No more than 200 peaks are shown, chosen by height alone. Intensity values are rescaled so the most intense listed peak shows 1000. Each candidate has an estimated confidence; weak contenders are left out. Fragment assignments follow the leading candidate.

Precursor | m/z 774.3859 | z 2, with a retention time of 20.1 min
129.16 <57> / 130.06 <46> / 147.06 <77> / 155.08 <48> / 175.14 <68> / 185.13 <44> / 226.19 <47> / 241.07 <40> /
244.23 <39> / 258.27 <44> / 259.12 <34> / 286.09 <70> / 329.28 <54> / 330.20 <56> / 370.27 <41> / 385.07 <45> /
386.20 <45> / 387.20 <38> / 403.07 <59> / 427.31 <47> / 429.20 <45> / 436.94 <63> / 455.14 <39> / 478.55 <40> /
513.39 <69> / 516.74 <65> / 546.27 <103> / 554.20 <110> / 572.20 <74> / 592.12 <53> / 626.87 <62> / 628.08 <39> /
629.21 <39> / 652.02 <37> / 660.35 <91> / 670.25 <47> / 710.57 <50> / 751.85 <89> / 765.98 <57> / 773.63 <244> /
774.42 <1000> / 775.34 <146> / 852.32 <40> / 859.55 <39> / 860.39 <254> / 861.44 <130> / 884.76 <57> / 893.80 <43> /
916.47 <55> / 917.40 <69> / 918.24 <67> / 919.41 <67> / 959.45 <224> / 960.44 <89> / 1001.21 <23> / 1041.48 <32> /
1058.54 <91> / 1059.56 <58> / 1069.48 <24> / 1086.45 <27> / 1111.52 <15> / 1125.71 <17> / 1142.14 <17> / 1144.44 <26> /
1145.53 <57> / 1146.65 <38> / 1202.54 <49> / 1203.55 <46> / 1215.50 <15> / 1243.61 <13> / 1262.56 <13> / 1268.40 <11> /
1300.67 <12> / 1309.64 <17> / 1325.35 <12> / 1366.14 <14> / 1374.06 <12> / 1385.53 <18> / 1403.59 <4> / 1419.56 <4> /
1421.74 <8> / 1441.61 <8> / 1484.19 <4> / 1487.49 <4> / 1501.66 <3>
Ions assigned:
860.39  y7
959.45  y8
861.44  y7 iso1
660.35  y5
1058.54  y9
960.44  y8 iso1
147.06  y1
572.20  b7-NH3
403.07  b5
1059.56  y9 iso1
1202.54  y11
670.25  b8-H2O
1203.55  y11 iso1
385.07  b5-H2O
1041.48  y9-NH3
1385.53  y13-H2O
1403.59  y13
Putative peptide: SGSNGSVVSLEQQQK (confidence 0.98)
Chemical formula: C62H106N20O26 | Calculated monoisotopic mass: 1546.7587 Da | Mass error: -0.9 ppm | Share of listed intensity explained: 26% | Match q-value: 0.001 | From protein: Kinesin-like protein KIF7 (KIF7, Q2M1P5) | Protein positions: 893-907 | Species: Homo sapiens | Observed mass: 1546.757 Da | Order not shown by the fragments: S1-G2, S3-N4, S9-L10, E11-Q14

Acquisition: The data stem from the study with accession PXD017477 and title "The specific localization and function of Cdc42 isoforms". This sample is of Homo sapiens origin. Sample details: strain: HEK; material: cell lysate; extract: GFP-Trap immunoprecipitation, on-bead trypsin/LysC digest; time: 2 days after transfection. Proteins were cut into peptides with trypsin. Tandem mass spectra were obtained on Orbitrap Fusion by means of HCD fragmentation. Fragment tolerance: 0.5 m/z.